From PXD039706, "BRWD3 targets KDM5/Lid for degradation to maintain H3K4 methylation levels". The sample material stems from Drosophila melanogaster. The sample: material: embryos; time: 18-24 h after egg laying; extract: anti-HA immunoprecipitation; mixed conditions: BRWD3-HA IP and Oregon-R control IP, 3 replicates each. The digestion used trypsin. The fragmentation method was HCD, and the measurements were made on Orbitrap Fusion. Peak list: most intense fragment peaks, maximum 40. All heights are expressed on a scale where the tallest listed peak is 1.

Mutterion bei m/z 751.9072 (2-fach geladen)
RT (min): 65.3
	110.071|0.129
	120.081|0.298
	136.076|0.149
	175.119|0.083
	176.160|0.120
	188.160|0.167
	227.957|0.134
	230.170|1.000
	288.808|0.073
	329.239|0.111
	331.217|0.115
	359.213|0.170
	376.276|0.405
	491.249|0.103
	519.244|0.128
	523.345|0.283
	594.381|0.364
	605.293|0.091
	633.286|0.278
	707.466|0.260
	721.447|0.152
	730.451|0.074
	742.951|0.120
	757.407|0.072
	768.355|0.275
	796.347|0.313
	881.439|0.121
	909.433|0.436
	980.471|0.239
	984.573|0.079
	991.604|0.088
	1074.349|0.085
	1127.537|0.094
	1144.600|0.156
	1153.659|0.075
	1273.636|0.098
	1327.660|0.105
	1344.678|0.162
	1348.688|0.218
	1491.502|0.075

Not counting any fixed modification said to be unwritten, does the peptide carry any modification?
Modified: yes (a TMT 6/10/11-plex tag on the N-terminus, carbamidomethylation on C2 and a TMT 6/10/11-plex tag on K8).

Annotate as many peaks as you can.
120.08 [F immonium] | 136.08 [Y immonium] | 230.17 [whole tag] | 331.22 [a1] | 359.21 [b1] | 376.28 [y1] | 491.25 [a2] | 519.24 [b2] | 523.35 [y2] | 594.38 [y3] | 605.29 [a3] | 633.29 [b3] | 707.47 [y4] | 768.36 [a4] | 796.35 [b4] | 881.44 [a5] | 909.43 [b5] | 980.47 [b6] | 984.57 [y6] | 1127.54 [b7] | 1144.60 [y7]

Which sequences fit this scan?
(tmt)-EC(cam)NYLAFK(tmt)
Est. probability: 0.99
Not ruled out: none close

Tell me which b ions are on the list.
b1, b2, b3, b4, b5, b6 and b7.